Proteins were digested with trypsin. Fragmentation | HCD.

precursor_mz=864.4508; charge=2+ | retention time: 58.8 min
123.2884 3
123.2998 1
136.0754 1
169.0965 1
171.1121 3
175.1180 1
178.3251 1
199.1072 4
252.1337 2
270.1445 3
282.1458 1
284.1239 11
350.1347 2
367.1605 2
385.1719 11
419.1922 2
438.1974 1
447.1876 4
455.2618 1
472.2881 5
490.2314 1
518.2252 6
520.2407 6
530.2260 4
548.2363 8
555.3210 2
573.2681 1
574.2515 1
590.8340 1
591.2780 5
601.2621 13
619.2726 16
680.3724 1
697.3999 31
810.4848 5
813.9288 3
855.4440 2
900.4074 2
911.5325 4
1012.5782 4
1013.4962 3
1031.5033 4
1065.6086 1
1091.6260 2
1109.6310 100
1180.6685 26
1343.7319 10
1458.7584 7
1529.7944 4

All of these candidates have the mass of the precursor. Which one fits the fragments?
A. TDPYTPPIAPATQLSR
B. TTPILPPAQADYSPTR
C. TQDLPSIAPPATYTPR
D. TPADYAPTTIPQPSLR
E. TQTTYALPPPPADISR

Selected: D, TPADYAPTTIPQPSLR.

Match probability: 99%
Interpreted peaks:
175.1180,y1 +R
472.2881,y4 +PSL
697.3999,y6 +PQ
810.4848,y7 +I
911.5325,y8 +T
1012.5782,y9 +T
1109.6310,y10 +P
555.3210,y10^2
1180.6685,y11 +A
590.8340,y11^2
1343.7319,y12 +Y
1458.7584,y13 +D
1529.7944,y14 +A
813.9288,y15^2 +P
199.1072,b2 +TP
270.1445,b3 +A
385.1719,b4 +D
548.2363,b5 +Y
619.2726,b6 +A
1031.5033,b10
455.2618,y4-NH3
680.3724,y6-NH3
1091.6260,y10-H2O
252.1337,b3-H2O
367.1605,b4-H2O
530.2260,b5-H2O
601.2621,b6-H2O
900.4074,b9-H2O
1013.4962,b10-H2O
171.1121,a2
520.2407,a5
591.2780,a6
855.4440,precursor-H2O^2
169.0965,internal PA
284.1239,internal PAD
350.1347,internal ADY
447.1876,internal PADY
518.2252,internal PADYA
136.0754,Y immonium